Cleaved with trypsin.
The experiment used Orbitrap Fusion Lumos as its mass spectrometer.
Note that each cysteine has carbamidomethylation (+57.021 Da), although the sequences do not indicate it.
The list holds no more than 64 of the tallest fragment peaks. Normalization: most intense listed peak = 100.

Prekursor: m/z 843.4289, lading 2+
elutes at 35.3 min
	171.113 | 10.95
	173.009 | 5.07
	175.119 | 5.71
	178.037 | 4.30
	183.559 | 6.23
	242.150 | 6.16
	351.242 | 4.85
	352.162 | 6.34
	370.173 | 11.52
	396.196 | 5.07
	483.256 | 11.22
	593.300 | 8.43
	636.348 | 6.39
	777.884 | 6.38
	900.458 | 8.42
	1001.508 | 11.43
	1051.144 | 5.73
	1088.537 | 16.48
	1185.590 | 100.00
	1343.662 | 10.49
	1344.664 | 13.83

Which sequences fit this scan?
IGATGTPSTTYSNLFR
Confidence in the match: confident, 99%
Alternative assignments: -

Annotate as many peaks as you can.
b2 at 171.113 | y1 at 175.119 | b3 at 242.150 | b6-H2O at 483.256 | y10++ at 593.300 | y5 at 636.348 | y15-H2O++ at 777.884 | y7 at 900.458 | y8 at 1001.508 | y9 at 1088.537 | y10 at 1185.590 | y12 at 1343.662 | y12 13C at 1344.664

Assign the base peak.
m/z 1185.590 is y10: the last 10 residues (PSTTYSNLFR), charge 1+.

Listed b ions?
b2 and b3.

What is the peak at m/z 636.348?
m/z 636.348 is labelled y5, which refers to the last 5 residues (SNLFR), charge 1+.

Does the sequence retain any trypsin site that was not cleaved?
Missed sites: 0.